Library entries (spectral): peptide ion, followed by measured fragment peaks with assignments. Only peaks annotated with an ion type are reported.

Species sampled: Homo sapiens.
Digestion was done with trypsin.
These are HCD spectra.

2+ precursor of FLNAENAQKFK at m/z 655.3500
101.071 10 imm Q
102.055 18 imm E
120.081 96 imm F
129.103 84 y1-H2O
130.087 14 y1-NH3
147.113 27 y1
158.093 9 NA-CO internal
186.087 8 NA internal
200.103 3 AQ internal
233.165 100 a2
261.160 35 b2
294.182 17 y2
375.204 15 b3
422.277 13 y3
446.241 3 b4
516.763 3 y9-NH3^2
517.261 3 y9-NH3^2 iso1
525.274 38 y9^2
550.335 7 y4
581.816 19 y10^2
621.374 4 y5
646.837 10 p-NH3^2
718.383 10 y6-NH3
735.415 23 y6
760.358 3 b7
864.458 23 y7
935.497 24 y8
1032.513 17 y9-NH3
1049.538 62 y9
1163.581 4 b10
Certainty: confident, 99%

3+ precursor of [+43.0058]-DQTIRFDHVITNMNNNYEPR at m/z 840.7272
175.119 12 y1
187.144 2 TI-CO internal
209.140 5 HV-CO internal
215.139 2 TI internal
216.098 2 TN internal
229.094 2 NN internal
237.135 8 HV internal
255.145 10 y2-NH3
272.172 71 y2
287.099 3 b2
329.182 2 ITN internal
370.139 2 b3-H2O
388.145 2 b3
401.214 6 y3
419.205 2 RFD internal
483.219 2 b4-H2O
519.742 5 b8-H2O^2
520.239 11 b8-NH3^2
528.747 100 b8^2
564.280 18 y4
569.768 2 b9-NH3^2
578.283 23 b9^2
634.823 6 b10^2
635.326 8 b10^2 iso1
657.333 5 b5
676.343 6 b11-H2O^2
676.847 8 b11-H2O^2 iso1
678.326 8 y5
733.363 2 b12-H2O^2
792.358 11 y6
804.407 5 b6
902.400 8 b7-NH3
906.407 30 y7
919.427 100 b7
1037.448 18 y8
1056.486 48 b8
1127.560 5 a9
1134.466 8 y9-NH3
1151.491 29 y9
1155.553 8 b9
1235.520 12 y10-NH3
1252.537 57 y10
1268.648 3 b10
1348.604 10 y11-NH3
1365.626 38 y11
1464.679 5 y12
1465.707 2 b12-H2O
Certainty: confident, 99%

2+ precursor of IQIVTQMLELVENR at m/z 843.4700
175.119 36 y1
214.156 9 a2
225.124 9 b2-NH3
242.150 100 b2
289.161 8 y2
338.208 7 b3-NH3
355.234 33 b3
418.202 7 y3
517.281 6 y4
555.345 8 b5
630.362 5 y5
759.398 21 y6
872.477 30 y7
1003.528 35 y8
1131.574 23 y9
1215.596 6 y10-NH3
1232.635 44 y10
1331.696 43 y11
1444.784 29 y12
Certainty: confident, 99%